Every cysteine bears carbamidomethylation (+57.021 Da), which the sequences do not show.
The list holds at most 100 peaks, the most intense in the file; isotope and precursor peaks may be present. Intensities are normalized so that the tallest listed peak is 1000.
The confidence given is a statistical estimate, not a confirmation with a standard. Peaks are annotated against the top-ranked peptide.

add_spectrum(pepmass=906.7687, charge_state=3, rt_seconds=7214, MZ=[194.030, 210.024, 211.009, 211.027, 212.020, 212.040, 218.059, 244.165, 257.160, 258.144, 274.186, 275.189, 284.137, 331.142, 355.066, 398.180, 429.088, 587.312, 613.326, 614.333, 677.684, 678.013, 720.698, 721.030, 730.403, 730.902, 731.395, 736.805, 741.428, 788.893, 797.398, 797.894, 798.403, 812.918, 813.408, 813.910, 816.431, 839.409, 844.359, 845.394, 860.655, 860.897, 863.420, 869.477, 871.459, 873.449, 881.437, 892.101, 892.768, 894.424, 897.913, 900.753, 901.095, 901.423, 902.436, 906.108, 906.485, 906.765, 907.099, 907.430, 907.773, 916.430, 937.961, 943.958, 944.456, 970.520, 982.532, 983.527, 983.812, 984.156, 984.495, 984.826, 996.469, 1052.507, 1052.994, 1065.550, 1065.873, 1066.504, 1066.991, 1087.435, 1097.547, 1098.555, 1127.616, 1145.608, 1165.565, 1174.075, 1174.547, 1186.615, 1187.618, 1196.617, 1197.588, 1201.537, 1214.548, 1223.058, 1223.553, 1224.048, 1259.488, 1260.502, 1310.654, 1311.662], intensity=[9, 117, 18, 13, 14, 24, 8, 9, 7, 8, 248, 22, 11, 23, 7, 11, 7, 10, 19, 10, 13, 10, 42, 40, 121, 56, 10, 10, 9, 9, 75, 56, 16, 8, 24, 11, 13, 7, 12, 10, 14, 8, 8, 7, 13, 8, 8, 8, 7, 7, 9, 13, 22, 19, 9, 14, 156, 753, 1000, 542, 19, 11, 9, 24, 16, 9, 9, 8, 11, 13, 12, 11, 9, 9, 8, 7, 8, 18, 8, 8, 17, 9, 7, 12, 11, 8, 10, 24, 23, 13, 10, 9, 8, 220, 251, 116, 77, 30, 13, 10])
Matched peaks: 257.16 y2-17; 274.19 y2; 275.19 y2 13C; 587.31 y5; 730.40 y13(2+); 730.90 y13(2+) 13C; 736.81 b14(2+); 797.40 y7-17; 798.40 y7-17 13C; 816.43 y15(2+); 844.36 b7; 871.46 y8; 900.75 prec-18(3+); 901.10 prec-18(3+) 13C; 901.42 prec-18(3+) 13C2; 906.77 prec(3+); 907.10 prec(3+) 13C; 907.43 prec(3+) 13C2; 937.96 y18(2+); 970.52 y9; 1066.50 b20(2+); 1087.44 b10; 1165.57 b22(2+); 1214.55 b23-17(2+); 1223.06 b23(2+); 1223.55 b23(2+) 13C; 1224.05 b23(2+) 13C2; 1259.49 b12; 1260.50 b12 13C
Sequence: [+42.0106]-SGWADERGGEGDGRIYVGNLPTDVR (confidence 0.90)
Elemental formula: C115H176N36O41
Precursor error: +1.8 ppm
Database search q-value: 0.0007
Neutral mass: 2717.284 Da

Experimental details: The study covers Homo sapiens and Mus musculus. Digestion: trypsin. MS/MS acquired on Q Exactive.